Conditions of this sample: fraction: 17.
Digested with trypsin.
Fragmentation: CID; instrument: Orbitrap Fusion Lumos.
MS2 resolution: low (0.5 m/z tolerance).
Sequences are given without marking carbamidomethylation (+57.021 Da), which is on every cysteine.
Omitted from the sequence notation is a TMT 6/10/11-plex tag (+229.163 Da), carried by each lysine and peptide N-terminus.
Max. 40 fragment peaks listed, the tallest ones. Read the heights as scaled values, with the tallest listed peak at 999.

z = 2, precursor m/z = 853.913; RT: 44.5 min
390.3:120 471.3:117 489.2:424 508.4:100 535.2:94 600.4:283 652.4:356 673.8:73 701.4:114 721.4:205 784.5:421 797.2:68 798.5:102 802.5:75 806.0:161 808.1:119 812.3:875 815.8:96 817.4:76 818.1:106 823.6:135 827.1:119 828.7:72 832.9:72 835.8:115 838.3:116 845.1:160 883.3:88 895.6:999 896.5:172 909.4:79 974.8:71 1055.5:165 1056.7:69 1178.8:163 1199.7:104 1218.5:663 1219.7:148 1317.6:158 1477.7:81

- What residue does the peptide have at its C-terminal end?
  Arginine [R].

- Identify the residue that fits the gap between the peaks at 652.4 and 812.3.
  The residue mass of cysteine (C) with carbamidomethylation is 160.0, which matches the gap of 159.9.

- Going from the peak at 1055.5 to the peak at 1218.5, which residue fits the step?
  They sit 163.0 apart, and that matches tyrosine (Y) (residue mass 163.1).

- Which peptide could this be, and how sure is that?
  CVYCPPPDQVSR
Probability: 99%

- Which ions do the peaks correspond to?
  390.3: b1
471.3: b2-H2O or y4-H2O
489.2: y4 or b2
652.4: b3
701.4: y6
798.5: y7
812.3: b4
845.1: precursor-H2O++
895.6: y8
896.5: y8 isotope
909.4: b5
1055.5: y9
1218.5: y10
1219.7: y10 isotope
1317.6: y11

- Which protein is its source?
  Peroxisomal ATPase PEX1 (PEX1, O43933), residues 1002 to 1013.